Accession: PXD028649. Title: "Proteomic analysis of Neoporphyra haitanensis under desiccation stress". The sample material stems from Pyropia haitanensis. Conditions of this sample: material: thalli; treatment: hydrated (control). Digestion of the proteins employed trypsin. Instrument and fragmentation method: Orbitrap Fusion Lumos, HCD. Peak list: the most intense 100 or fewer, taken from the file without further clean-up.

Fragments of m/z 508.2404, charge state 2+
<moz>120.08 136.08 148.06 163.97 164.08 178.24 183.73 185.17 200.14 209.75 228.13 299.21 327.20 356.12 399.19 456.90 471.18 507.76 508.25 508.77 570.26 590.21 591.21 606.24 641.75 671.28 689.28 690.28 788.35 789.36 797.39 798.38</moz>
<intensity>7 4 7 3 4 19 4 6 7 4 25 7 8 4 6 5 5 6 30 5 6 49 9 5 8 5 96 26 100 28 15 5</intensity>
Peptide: GGIVVSFDAE plus a sodium ion in place of a proton (+21.982 Da), site not determined (good)
Observed mass: 1014.466 Da
Fragment matches: imm(F) 120.08, y(1) 148.06, a(3) 200.14, b(3) 228.13, a(4) 299.21, b(4) 327.20, y(5) 590.21, y(5) iso1 591.21, y(6)-H2O 671.28, y(6) 689.28, y(6) iso1 690.28, y(7) 788.35, y(7) iso1 789.36, b(8) 797.39